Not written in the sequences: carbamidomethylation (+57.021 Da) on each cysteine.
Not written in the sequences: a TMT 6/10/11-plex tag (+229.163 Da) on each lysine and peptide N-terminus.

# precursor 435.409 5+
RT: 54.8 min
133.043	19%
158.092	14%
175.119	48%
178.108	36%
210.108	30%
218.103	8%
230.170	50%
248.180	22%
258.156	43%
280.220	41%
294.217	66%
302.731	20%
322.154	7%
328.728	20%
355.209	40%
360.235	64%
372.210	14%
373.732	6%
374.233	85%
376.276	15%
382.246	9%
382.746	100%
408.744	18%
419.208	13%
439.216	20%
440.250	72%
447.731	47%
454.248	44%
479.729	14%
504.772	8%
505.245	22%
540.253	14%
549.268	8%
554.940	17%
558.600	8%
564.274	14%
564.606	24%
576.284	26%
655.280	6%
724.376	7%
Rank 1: KCCEDGM(ox)RENPM(ox)R, probability 90%
Modified residues: oxidation on M7 and oxidation on M12; Explained intensity: 46%; Backbone bonds with an ion: 7 of 12; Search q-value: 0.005; Protein match: Complement C3 (C3, P01024); Protein positions: 692-704; Taxon: Homo sapiens; Measured neutral mass: 2172.009 Da; Order taken from the database: E4-D5, G6-N10
Fragment ions:
- y1+, 175.119
- y2+, 322.154
- y3+, 419.208
- y3++, 210.108
- b1++, 294.217
- b2++, 374.233
- b3++, 454.248
- b5++, 576.284
- y1-NH3+, 158.092
- y2-CH4SO+, 258.156
- y3-CH4SO+, 355.209
- y3-CH4SO++, 178.108
- imm(C(cam)), 133.043
- tag ion, 230.170

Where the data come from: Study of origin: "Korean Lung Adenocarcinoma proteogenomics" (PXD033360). The origin of the sample is Homo sapiens. Recorded for this sample: material: lung tissue; clinical group: never-smoker lung adenocarcinoma without EGFR or ALK alteration; extract: tryptic peptides, high-pH reversed-phase fraction, global proteome; fraction: 19. Digest: trypsin. Tandem mass spectra were obtained on Q Exactive by means of HCD fragmentation.